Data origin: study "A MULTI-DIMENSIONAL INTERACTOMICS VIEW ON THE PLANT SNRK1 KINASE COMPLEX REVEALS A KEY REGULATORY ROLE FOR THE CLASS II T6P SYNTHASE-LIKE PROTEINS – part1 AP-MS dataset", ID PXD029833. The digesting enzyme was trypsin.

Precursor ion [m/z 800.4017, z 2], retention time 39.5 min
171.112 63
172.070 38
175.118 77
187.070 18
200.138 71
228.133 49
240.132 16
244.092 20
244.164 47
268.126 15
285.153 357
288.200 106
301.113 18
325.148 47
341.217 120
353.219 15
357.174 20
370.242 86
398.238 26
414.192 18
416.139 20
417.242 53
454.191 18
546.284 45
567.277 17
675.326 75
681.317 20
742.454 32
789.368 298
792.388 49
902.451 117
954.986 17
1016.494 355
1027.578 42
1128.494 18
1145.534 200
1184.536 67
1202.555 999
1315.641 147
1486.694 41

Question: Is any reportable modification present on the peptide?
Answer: No, none to report.

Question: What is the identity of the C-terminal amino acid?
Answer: That is arginine (R).

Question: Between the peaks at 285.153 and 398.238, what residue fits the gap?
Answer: For a gap of 113.085, the match is leucine or isoleucine (L/I), with residue mass 113.084.

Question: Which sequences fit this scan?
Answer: IGNLGENINEEELR [99%]

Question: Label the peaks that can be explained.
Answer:
mz,ion
171.112,b2
172.070,internal GN
175.118,y1
187.070,internal GE
200.138,internal NL-CO
228.133,internal NL
244.092,internal EN
268.126,b3-NH3
285.153,b3
288.200,y2
301.113,internal GEN
357.174,internal ENI
370.242,a4
398.238,b4
414.192,internal NLGE
417.242,y3
546.284,y4
567.277,b6-NH3
675.326,y5
681.317,b7-NH3
789.368,y6
902.451,y7
1016.494,y8
1145.534,y9
1184.536,y10-H2O
1202.555,y10
1315.641,y11
1486.694,y13

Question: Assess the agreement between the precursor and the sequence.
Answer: We calculate m/z 800.4023, so the error is -0.7 ppm.

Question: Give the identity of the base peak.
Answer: The peak at m/z 1202.555 is y10: the last 10 residues (GENINEEELR), charge 1+.

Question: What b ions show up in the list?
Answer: b2, b3 and b4.

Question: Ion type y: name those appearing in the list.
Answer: y1, y2, y3, y4, y5, y6, y7, y8, y9, y10, y11 and y13.